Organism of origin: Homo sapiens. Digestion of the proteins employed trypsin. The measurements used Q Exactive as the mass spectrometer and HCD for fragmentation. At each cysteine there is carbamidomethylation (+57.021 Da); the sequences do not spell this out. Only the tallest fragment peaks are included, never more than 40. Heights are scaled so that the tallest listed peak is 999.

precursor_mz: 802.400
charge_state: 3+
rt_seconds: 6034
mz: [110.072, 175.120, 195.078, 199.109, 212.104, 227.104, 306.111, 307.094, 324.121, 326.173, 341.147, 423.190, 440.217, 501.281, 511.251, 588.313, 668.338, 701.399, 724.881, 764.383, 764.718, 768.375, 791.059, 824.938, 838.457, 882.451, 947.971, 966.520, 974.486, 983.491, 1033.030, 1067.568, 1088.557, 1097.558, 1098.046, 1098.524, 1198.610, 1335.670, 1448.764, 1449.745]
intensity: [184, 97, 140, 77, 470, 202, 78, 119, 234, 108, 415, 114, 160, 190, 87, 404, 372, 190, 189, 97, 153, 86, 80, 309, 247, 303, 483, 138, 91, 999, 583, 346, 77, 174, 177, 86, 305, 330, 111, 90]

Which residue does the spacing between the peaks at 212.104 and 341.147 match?
The separation is 129.043, consistent with glutamate (E) at residue mass 129.043.

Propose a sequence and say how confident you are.
  NPEVAMDSIIHMTQHISPTQR - 99%

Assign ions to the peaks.
175.120 = y1 +R | 501.281 = y4 +PTQ | 588.313 = y5 +S | 701.399 = y6 +I | 838.457 = y7 +H | 966.520 = y8 +Q | 1067.568 = y9 +T | 1198.610 = y10 +M | 1335.670 = y11 +H | 668.338 = y11^2 | 1448.764 = y12 +I | 724.881 = y12^2 | 824.938 = y14^2 +SI | 882.451 = y15^2 +D | 947.971 = y16^2 +M | 983.491 = y17^2 +A | 1033.030 = y18^2 +V | 1097.558 = y19^2 +E | 764.383 = y20^3 +P | 212.104 = b2 +NP | 341.147 = b3 +E | 440.217 = b4 +V | 511.251 = b5 +A | 974.486 = y17-H2O^2 | 195.078 = b2-NH3 | 324.121 = b3-NH3 | 423.190 = b4-NH3 | 199.109 = internal PT | 227.104 = internal PE | 326.173 = internal PEV | 110.072 = imm H | 764.718 = y20^3 13C